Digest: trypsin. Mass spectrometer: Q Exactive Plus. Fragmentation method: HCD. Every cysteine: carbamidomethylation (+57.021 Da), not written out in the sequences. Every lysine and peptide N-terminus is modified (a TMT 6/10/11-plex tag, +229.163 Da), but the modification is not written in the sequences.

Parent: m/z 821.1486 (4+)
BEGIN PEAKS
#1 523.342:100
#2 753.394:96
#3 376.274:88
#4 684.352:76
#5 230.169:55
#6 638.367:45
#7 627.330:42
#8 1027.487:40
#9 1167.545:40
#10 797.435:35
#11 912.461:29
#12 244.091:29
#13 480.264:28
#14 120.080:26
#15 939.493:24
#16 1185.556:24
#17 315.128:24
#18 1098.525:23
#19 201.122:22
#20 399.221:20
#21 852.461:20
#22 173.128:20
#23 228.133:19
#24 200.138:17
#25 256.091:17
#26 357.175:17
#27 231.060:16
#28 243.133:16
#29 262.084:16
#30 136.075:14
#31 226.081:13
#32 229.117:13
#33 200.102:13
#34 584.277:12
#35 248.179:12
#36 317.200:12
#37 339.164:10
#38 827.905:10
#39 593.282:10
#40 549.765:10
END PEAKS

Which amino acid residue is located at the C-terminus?
Lysine, written K.

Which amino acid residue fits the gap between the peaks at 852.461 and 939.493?
The distance between the peaks is 87.032, which fits the residue mass of serine (S), 87.032.

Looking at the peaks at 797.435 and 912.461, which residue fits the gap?
Gap: 115.026 | Match: aspartate (D) | Residue mass: 115.027

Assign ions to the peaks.
y1 376.274; y2 523.342; y3 638.367; y4 753.394; y5 852.461; y6 939.493; b1 317.200; b2 480.264; b3 627.330; b4 684.352; b5 797.435; b6 912.461; b7 1027.487; b8 1098.525; b9 1185.556; b9-H2O 1167.545; SL-CO internal 173.128; AQ internal 200.102; NI-CO internal 200.138; SL internal 201.122; EN-H2O internal 226.081; NI internal 228.133; LD internal 229.117; DD internal 231.060; LE internal 243.133; EN internal 244.091; NM[Oxidation] internal 262.084; AQD internal 315.128; LEN-H2O internal 339.164; LEN internal 357.175; F immonium 120.080; Y immonium 136.075; intact tag 230.169

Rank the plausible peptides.
SYFGLDDASLENIAQDLNM[Oxidation]SVDDFK
Assignment confidence: 99%
Alternative assignments: nothing close

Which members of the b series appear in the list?
b1, b2, b3, b4, b5, b6, b7, b8 and b9.

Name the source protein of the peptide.
T-cell-specific guanine nucleotide triphosphate-binding protein 1 (Tgtp1, Q62293), residues 304 to 328.

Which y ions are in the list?
y1, y2, y3, y4, y5 and y6.